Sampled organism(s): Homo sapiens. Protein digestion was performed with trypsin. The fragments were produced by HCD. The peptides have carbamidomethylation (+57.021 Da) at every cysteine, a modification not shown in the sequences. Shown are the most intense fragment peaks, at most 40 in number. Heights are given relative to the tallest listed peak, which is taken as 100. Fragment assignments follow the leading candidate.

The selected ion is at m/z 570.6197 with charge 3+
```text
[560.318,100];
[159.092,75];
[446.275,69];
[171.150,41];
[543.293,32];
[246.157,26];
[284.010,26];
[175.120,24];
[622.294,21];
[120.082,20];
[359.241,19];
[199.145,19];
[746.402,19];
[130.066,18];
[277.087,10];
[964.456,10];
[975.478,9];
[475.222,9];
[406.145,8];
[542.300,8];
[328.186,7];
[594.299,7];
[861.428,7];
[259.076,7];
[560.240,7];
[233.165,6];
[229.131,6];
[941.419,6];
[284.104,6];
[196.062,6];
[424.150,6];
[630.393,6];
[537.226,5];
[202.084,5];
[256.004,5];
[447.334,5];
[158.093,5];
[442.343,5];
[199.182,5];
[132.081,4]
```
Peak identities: 120.08 [immonium F] | 158.09 [y1-17] | 159.09 [immonium W] | 171.15 [a2] | 175.12 [y1] | 199.15 [b2] | 202.08 [internal-NS] | 229.13 [y2-17] | 246.16 [y2] | 259.08 [internal-EM(+15.99)-18] | 277.09 [internal-EM(+15.99)] | 328.19 [b3] | 359.24 [y3] | 446.28 [y4] | 475.22 [b4] | 542.30 [y5-18] | 543.29 [y5-17] | 560.32 [y5] | 594.30 [a5] | 622.29 [b5] | 746.40 [y6] | 861.43 [y7] | 964.46 [b8] | 975.48 [y8]
Potential peptides:
  VVEM(+15.99)FLNDWNSIAR, probability 0.99
Modified residues: oxidation on M4; Formula: C76H116N20O23S; Monoisotopic mass: 1708.8243 Da; Precursor error: +7.6 ppm; Cleavages seen: 12 of 13; Neutral mass: 1708.837 Da